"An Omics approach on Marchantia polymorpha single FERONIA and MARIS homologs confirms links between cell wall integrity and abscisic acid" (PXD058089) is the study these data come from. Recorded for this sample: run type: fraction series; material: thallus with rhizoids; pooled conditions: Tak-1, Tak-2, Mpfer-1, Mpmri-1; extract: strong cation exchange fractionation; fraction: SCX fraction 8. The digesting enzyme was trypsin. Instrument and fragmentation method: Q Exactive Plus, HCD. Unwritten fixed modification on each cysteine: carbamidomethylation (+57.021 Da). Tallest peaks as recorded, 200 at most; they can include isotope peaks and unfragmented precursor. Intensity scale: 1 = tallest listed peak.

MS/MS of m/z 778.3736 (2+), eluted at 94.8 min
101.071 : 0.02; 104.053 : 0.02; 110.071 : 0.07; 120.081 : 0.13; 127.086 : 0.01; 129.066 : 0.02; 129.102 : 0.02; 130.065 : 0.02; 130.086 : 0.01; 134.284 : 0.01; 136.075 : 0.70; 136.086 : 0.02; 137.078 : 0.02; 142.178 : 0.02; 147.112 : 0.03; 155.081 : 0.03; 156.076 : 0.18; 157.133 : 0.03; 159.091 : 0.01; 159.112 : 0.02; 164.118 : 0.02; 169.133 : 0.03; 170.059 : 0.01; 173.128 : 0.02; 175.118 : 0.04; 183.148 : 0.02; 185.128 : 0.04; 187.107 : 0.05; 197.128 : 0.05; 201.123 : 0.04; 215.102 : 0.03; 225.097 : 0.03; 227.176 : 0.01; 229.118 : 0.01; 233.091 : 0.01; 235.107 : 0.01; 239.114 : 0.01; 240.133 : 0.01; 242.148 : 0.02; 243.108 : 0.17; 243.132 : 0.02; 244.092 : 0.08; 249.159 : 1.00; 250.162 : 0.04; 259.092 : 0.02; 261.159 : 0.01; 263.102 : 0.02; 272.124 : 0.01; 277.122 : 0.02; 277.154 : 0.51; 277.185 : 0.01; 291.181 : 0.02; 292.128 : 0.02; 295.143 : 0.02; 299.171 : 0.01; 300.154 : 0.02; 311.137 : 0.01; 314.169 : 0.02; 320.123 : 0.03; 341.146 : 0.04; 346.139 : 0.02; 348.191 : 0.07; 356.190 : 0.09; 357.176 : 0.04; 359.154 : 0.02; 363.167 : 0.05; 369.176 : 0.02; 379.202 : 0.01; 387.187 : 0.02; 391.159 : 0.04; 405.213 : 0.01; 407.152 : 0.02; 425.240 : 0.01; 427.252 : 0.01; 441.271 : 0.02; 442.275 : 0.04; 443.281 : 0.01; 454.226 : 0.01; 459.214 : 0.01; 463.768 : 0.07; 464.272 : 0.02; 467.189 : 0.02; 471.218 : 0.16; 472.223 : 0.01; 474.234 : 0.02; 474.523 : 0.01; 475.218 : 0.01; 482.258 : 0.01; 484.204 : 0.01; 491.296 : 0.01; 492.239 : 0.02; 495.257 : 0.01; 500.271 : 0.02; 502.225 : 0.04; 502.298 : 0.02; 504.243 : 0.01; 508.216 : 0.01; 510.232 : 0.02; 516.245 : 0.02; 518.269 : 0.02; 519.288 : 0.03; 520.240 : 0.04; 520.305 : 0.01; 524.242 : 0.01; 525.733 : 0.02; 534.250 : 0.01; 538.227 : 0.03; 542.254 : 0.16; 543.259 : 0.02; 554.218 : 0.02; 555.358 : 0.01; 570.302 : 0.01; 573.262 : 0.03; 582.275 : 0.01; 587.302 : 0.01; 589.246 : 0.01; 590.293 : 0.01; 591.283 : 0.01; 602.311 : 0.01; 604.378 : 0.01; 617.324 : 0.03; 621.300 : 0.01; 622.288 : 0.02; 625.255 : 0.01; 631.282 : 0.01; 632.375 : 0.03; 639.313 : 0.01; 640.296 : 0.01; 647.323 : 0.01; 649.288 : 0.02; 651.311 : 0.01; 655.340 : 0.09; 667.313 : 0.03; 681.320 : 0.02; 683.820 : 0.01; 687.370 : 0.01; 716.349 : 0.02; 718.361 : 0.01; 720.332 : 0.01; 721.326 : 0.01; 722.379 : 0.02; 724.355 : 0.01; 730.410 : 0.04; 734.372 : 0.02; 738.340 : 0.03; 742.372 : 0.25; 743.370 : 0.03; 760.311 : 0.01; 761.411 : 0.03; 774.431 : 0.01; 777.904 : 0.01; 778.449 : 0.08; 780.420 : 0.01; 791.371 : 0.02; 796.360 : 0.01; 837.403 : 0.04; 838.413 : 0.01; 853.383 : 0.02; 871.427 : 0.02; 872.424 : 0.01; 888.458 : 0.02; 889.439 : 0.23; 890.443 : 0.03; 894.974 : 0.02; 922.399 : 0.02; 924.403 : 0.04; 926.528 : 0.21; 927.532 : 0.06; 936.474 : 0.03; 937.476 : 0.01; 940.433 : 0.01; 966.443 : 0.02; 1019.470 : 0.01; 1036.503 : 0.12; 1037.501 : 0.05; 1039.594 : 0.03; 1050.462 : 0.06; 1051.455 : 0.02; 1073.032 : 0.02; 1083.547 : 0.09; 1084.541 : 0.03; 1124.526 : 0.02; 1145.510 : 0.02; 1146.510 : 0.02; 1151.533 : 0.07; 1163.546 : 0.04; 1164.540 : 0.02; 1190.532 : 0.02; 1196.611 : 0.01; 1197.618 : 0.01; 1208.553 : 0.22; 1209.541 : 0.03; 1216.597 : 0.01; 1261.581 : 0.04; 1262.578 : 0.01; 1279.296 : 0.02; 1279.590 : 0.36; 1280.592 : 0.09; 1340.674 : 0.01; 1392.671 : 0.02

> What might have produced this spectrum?
YLAGDFFSLADLSH
ID confidence: very strong

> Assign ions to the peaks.
int AG-CO 101.071, H immonium 110.071, F immonium 120.081, int AG 129.066, Y immonium 136.075, Y immonium isotope 137.078, y(1) 156.076, int LA-CO 157.133, int SL-CO 173.128, int LA 185.128, int SL 201.123, y(2)-H2O 225.097, int DL 229.118, int FS 235.107, int LAG 242.148, y(2) 243.108, int AGD 244.092, a(2) 249.159, a(2) isotope 250.162, int DF 263.102, b(2) 277.154, int FF 295.143, int LAD 300.154, int GDF 320.123, b(3) 348.191, y(3) 356.190, int LAGD 357.176, int SLAD 387.187, int AGDF 391.159, b(4) 405.213, int GDFF 467.189, y(4) 471.218, y(4) isotope 472.223, int FFSL 495.257, b(5)-H2O 502.225, b(5) 520.240, y(5)-H2O 524.242, y(5) 542.254, y(5) isotope 543.259, y(12)(2+) 640.296, y(6) 655.340, y(7)-H2O 724.355, y(7) 742.372, y(7) isotope 743.370, b(7)-H2O 796.360, y(8)-H2O 871.427, y(8)-H2O isotope 872.424, y(8) 889.439, y(8) isotope 890.443, y(9) 1036.503, y(9) isotope 1037.501, y(10) 1151.533, y(11) 1208.553, y(12)-H2O 1261.581, y(12)-H2O isotope 1262.578, y(12) 1279.590, y(12) isotope 1280.592, y(13) 1392.671

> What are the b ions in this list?
b2, b3, b4 and b5.

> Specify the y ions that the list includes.
y1, y2, y3, y4, y5, y6, y7, y8, y9, y10, y11, y12 and y13.